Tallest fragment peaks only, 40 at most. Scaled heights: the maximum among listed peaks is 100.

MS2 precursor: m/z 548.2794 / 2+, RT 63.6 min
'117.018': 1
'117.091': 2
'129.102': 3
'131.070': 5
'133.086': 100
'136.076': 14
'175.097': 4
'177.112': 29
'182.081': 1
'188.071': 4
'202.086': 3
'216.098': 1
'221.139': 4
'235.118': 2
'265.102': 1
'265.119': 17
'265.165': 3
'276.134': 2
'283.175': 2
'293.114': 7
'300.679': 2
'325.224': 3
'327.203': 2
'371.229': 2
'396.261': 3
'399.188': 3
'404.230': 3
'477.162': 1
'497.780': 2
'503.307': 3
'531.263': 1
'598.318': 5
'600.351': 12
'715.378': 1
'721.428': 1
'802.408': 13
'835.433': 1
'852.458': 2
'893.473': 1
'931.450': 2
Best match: NEMLVKSQF
Reliability: fairly confident
PTMs: none
Formula: C48H78N12O15S
Theoretical neutral mass: 1094.5430 Da
Precursor error: +1.1 ppm
Intensity explained: 8%
Backbone bonds with an ion: 4 of 8
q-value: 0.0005
Source protein: Polyamine-transporting ATPase 13A3 (ATP13A3, Q9H7F0)
Neutral mass: 1094.544 Da
Fragment matches:
m/z 802.41: b7
m/z 852.46: y7
m/z 276.13: y2-H2O
m/z 216.10: a2
m/z 721.43: y6
m/z 715.38: b6
m/z 835.43: y7-NH3

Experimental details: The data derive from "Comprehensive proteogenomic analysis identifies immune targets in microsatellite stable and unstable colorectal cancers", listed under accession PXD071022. Sample source (organism): Homo sapiens. Experimental condition: material: primary tumor tissue (colon); clinical group: colorectal signet ring cell carcinoma; extract: HLA class I peptides (W6/32 immunoprecipitation). Undigested sample; no protease applied. Data were collected on Orbitrap Ascend.